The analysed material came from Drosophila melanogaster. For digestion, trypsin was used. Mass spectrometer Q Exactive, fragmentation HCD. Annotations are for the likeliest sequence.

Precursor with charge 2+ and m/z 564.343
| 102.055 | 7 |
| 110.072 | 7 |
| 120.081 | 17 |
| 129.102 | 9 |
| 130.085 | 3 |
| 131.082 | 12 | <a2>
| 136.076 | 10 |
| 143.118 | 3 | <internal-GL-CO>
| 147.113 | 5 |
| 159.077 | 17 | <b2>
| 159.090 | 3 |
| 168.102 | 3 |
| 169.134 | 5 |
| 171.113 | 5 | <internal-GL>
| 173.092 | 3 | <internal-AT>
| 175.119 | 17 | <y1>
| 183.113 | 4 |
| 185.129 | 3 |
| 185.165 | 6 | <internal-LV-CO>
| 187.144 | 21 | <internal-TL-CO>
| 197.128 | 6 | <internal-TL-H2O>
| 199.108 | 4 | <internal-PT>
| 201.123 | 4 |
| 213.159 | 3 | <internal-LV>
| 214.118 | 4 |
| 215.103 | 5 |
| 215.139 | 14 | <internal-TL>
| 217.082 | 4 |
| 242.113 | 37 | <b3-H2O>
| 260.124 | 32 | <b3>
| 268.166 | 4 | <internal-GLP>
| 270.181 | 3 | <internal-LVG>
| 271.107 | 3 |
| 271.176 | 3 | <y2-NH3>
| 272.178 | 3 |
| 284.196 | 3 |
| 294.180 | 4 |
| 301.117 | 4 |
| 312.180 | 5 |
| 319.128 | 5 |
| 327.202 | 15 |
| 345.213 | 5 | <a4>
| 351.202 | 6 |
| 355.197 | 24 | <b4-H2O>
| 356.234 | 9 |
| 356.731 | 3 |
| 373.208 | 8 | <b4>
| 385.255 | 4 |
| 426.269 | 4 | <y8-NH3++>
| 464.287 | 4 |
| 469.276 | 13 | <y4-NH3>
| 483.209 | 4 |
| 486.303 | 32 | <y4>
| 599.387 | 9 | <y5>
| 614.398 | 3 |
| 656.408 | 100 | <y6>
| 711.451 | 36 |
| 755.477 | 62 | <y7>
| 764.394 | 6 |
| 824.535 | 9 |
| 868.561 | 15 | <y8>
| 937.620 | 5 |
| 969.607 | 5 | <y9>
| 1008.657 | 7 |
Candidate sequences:
- SATLVGLPTIR (very high, 99%)
Molecular formula: C50H90N14O15
Calculated monoisotopic mass: 1126.6710 Da
Share of listed intensity explained: 67%
Bond coverage: 7 of 10
Precursor neutral mass: 1126.671 Da
Peptide ends: one end was not made by the enzyme